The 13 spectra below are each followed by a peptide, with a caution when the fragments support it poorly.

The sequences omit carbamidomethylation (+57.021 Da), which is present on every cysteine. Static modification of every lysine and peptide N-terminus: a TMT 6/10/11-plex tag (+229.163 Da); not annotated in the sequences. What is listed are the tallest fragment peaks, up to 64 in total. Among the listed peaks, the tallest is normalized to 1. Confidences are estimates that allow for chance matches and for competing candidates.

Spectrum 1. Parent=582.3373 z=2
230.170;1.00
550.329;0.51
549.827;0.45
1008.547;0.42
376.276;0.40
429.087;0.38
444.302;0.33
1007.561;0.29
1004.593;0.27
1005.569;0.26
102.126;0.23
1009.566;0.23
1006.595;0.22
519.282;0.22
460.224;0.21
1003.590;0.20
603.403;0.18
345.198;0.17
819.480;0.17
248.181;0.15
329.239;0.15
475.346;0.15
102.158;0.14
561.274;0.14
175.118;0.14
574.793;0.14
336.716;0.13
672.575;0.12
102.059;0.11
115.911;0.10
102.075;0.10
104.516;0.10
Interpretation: DDTLGGK
Confidence: 30%
Close rivals: none
Annotated peaks: 230.17 whole tag; 345.20 b1; 376.28 y1; 460.22 b2; 561.27 b3; 603.40 y4; 819.48 y6

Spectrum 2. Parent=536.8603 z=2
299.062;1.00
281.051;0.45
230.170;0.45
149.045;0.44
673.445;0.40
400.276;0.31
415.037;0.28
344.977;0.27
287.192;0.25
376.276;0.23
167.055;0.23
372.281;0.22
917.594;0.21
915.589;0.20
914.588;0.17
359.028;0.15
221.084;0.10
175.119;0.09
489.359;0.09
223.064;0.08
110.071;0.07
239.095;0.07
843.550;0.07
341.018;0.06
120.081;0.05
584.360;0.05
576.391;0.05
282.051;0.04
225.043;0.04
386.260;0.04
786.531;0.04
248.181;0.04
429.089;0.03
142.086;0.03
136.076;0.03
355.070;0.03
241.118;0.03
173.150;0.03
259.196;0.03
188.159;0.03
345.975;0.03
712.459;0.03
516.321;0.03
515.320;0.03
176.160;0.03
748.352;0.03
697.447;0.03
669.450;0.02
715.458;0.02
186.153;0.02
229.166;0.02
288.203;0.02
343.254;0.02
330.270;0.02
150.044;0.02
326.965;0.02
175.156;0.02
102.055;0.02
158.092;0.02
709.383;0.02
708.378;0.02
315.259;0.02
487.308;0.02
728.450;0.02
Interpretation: unidentified

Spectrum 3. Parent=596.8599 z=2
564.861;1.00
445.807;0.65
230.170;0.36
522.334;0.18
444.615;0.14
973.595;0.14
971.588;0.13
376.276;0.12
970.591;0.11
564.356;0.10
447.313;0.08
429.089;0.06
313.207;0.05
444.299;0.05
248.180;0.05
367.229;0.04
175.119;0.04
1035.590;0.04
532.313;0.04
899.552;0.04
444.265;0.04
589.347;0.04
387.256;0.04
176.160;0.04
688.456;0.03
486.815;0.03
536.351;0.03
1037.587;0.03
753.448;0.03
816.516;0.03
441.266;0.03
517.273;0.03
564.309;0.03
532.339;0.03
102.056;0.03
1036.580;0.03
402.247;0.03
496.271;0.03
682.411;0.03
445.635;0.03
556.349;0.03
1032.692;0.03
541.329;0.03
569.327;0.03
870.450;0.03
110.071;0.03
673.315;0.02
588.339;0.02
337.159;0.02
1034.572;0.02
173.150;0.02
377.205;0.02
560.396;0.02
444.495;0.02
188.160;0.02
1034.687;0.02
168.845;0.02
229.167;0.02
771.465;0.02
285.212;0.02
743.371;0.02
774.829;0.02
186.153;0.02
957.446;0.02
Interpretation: unassigned

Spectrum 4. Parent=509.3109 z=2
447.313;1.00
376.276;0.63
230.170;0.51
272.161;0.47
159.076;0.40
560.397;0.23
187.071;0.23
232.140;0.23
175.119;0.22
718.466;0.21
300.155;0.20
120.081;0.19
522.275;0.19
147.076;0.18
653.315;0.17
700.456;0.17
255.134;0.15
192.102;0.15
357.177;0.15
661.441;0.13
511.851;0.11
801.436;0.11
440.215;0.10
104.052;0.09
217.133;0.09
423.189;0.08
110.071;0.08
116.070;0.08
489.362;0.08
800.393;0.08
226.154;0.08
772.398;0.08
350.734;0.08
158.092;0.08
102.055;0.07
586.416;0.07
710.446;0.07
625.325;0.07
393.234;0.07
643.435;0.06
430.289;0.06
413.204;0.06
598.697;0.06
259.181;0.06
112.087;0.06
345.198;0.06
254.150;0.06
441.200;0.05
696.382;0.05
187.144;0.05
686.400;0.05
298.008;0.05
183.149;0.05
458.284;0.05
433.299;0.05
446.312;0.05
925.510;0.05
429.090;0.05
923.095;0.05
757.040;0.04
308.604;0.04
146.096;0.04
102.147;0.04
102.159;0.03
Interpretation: unassigned

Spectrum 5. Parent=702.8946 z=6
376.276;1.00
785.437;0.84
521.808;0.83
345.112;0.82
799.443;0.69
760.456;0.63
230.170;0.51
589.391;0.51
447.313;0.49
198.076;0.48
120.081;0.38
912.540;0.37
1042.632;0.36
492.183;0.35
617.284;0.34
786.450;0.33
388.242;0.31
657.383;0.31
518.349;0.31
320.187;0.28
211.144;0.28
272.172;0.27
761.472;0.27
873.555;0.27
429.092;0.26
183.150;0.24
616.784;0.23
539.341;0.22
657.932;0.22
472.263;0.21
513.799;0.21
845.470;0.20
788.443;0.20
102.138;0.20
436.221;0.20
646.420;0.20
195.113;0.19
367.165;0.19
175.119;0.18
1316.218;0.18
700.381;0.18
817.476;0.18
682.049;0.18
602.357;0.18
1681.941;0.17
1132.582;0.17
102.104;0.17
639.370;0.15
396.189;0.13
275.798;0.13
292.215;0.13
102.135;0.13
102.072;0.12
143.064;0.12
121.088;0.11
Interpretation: ASPATQPPPLLPPSNPGPDATVVGSAPTPLLPPSATAAAK
Confidence: 60%
Close rivals: none
Annotated peaks: 230.17 whole tag; 367.17 internal-PGPD; 376.28 y1; 388.24 b2; 396.19 internal-PPSN; 447.31 y2; 518.35 y3; 521.81 y9++; 589.39 y4; 639.37 b5-H2O; 657.38 b5; 761.47 y6; 785.44 b6

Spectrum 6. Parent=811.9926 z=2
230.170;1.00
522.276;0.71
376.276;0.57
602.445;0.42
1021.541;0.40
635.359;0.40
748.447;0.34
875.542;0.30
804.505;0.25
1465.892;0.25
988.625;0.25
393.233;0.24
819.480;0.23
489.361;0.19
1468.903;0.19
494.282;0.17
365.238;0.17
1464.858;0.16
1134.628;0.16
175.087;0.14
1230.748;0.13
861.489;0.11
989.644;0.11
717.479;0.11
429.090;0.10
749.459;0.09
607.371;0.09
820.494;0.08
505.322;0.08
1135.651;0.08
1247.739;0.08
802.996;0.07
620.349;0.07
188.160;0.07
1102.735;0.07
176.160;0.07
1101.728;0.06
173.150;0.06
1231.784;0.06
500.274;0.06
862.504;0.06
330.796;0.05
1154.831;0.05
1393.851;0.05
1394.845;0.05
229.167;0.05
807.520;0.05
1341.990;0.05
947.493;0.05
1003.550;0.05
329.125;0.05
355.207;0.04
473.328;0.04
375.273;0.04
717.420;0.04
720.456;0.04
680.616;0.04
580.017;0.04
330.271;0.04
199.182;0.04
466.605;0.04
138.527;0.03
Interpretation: YEILASDLLK
Confidence: 99%
Close rivals: none
Explained intensity: 68%
Annotated peaks: 230.17 whole tag; 365.24 a1; 376.28 y1; 393.23 b1; 489.36 y2; 494.28 a2; 522.28 b2; 602.45 y3; 607.37 a3; 635.36 b3; 717.48 y4; 748.45 b4; 803.00 parent-H2O++; 804.51 y5; 819.48 b5; 875.54 y6; 988.63 y7; 1021.54 b7; 1134.63 b8; 1230.75 y9

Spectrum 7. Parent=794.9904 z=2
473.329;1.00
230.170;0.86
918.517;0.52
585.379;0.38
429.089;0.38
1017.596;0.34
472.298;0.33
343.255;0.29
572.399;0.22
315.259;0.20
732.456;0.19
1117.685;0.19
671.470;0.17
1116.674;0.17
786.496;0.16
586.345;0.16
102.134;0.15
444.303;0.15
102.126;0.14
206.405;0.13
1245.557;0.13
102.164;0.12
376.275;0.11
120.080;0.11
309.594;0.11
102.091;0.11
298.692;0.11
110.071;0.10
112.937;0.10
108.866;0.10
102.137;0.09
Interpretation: IELFADVVPK
Confidence: 99%
Close rivals: none
Explained intensity: 71% | Protein: Peptidyl-prolyl cis-trans isomerase (Ppih, A0A8I5Y5S4)
Annotated peaks: 120.08 imm F; 230.17 whole tag; 315.26 a1; 343.26 b1; 376.28 y1; 444.30 a2; 472.30 b2; 473.33 y2; 572.40 y3; 585.38 b3; 671.47 y4; 732.46 b4; 786.50 y5; 918.52 b6; 1017.60 b7; 1117.69 y8

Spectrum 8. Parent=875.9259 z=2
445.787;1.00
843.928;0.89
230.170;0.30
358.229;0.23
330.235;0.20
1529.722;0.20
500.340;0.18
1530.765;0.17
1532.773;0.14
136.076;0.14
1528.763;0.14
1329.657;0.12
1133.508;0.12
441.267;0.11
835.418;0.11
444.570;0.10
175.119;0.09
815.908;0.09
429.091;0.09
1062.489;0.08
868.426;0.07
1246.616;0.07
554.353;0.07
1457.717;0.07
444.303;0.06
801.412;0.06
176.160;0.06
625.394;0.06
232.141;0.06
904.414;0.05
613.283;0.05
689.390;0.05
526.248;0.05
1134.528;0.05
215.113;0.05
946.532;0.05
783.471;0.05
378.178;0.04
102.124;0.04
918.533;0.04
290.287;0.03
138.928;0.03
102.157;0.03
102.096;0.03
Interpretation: QM[Oxidation]IAGTYQSMYGR
Confidence: 99%
Close rivals: none
Explained intensity: 47%
Annotated peaks: 136.08 imm Y; 175.12 y1; 215.11 y2-NH3; 230.17 whole tag; 232.14 y2; 330.24 a1; 358.23 b1; 378.18 y3-NH3; 441.27 b2-CH4SO; 526.25 y4; 554.35 b3-CH4SO; 613.28 y5; 625.39 b4-CH4SO; 689.39 b4; 843.93 parent-CH4SO++; 904.41 y7; 1062.49 y9; 1133.51 y10; 1246.62 y11

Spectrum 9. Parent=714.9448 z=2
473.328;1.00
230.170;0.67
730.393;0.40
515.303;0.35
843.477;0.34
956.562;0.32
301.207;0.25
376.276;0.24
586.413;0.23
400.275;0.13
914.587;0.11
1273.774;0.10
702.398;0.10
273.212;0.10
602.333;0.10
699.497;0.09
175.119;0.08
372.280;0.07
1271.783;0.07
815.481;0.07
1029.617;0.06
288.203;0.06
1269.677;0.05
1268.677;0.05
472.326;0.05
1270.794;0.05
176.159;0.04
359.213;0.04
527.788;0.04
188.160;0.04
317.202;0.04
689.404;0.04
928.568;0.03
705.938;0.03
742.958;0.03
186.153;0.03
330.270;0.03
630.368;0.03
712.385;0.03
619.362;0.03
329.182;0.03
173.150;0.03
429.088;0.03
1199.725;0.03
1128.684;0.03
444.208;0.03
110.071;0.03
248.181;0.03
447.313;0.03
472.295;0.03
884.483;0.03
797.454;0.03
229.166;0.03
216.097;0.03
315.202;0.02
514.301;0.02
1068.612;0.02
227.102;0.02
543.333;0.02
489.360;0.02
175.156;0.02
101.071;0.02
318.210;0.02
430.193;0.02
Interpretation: AVDSQILPK
Confidence: 99%
Close rivals: none
Explained intensity: 78%
Annotated peaks: 101.07 imm Q; 216.10 internal-SQ; 230.17 whole tag; 273.21 a1; 301.21 b1; 329.18 internal-SQI; 372.28 a2; 376.28 y1; 400.28 b2; 430.19 internal-VDSQ; 444.21 internal-DSQI; 473.33 y2; 515.30 b3; 586.41 y3; 602.33 b4; 699.50 y4; 702.40 a5; 705.94 parent-H2O++; 712.39 b5-H2O; 730.39 b5; 815.48 a6; 843.48 b6; 914.59 y6; 928.57 a7; 956.56 b7; 1029.62 y7; 1128.68 y8

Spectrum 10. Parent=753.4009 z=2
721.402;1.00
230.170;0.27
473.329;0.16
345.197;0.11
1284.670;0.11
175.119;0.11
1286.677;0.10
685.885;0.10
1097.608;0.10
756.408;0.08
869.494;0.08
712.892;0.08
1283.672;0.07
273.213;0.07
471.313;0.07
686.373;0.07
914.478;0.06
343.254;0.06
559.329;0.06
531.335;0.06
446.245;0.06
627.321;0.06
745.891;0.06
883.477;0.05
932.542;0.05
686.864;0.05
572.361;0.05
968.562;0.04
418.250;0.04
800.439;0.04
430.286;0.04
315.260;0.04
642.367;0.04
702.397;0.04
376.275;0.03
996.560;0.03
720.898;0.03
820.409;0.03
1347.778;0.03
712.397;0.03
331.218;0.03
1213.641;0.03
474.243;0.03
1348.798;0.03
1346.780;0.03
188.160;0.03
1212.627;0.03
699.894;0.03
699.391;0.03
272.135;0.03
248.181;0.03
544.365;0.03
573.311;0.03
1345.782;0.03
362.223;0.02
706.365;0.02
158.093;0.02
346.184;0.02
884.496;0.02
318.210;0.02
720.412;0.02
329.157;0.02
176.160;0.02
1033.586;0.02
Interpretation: DTLM[Oxidation]NLVQGNR
Confidence: 99%
Close rivals: none
Explained intensity: 56%
Annotated peaks: 158.09 y1-NH3; 175.12 y1; 230.17 whole tag; 272.14 y2-NH3; 329.16 y3-NH3; 345.20 b1; 346.18 y3; 418.25 a2; 446.25 b2; 474.24 y4; 531.34 a3; 559.33 b3; 573.31 y5; 642.37 b4-CH4SO; 706.37 b4; 721.40 parent-CH4SO++; 756.41 b5-CH4SO; 800.44 y7; 820.41 b5; 869.49 b6-CH4SO; 883.48 y8-CH4SO; 968.56 b7-CH4SO; 996.56 y9-CH4SO; 1097.61 y10-CH4SO

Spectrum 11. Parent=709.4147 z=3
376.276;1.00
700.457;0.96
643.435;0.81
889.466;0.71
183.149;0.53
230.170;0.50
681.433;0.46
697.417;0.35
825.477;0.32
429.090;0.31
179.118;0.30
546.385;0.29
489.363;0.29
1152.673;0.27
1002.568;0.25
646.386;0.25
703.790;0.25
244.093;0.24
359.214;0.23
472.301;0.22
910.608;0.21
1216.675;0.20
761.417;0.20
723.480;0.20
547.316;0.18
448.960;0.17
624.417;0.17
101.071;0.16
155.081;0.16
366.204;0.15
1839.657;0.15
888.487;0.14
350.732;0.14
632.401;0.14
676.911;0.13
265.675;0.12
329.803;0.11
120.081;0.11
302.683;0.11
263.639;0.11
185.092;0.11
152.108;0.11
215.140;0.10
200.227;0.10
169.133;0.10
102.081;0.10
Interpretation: M[Oxidation]GLVDQLVDPLGPGIK
Confidence: 99%
Close rivals: none
Explained intensity: 59% | Protein: Trifunctional enzyme subunit alpha, mitochondrial (Hadha, Q64428)
Annotated peaks: 101.07 imm Q; 155.08 internal-GP; 230.17 whole tag; 244.09 internal-DQ; 350.73 y5++; 376.28 y1; 489.36 y2; 546.39 y3; 547.32 b3; 643.44 y4; 646.39 b4; 697.42 b5-CH4SO; 700.46 y5; 761.42 b5; 825.48 b6-CH4SO; 889.47 b6; 910.61 y7; 1002.57 b7; 1216.68 b9

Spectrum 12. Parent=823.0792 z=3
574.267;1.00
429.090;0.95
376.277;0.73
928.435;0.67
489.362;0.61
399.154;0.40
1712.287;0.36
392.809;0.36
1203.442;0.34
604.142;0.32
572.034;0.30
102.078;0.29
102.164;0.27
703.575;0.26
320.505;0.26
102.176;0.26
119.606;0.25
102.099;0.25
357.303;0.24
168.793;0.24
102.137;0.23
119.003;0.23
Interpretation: GDGDPQEPGDEFFNMLIK
Confidence: 60%
Close rivals: none
Annotated peaks: 376.28 y1; 489.36 y2; 574.27 b4; 928.44 b7

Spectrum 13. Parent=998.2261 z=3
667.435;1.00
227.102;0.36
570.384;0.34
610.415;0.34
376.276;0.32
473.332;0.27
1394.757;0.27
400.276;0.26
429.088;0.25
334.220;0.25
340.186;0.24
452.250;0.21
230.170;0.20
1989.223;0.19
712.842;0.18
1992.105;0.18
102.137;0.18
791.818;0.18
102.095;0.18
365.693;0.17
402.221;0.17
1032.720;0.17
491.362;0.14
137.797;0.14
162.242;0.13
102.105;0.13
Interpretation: GIPLPTGDTSPEPELLPGDPLPPPK
Confidence: 90%
Close rivals: none
Explained intensity: 60% | Protein: Eukaryotic translation initiation factor 3 subunit G (Eif3g, Q5RK09)
Annotated peaks: 227.10 internal-PE; 230.17 whole tag; 334.22 y4++; 340.19 internal-PEL; 376.28 y1; 400.28 b2; 473.33 y2; 570.38 y3; 610.42 b4; 667.44 y4; 1394.76 b12

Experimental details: Organism: Rattus norvegicus. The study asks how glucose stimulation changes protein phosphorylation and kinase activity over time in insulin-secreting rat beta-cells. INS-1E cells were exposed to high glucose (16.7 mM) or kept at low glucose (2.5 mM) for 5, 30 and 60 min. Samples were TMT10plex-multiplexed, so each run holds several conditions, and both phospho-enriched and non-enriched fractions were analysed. The digesting enzyme was trypsin. For these measurements the instrument was LTQ Orbitrap Elite.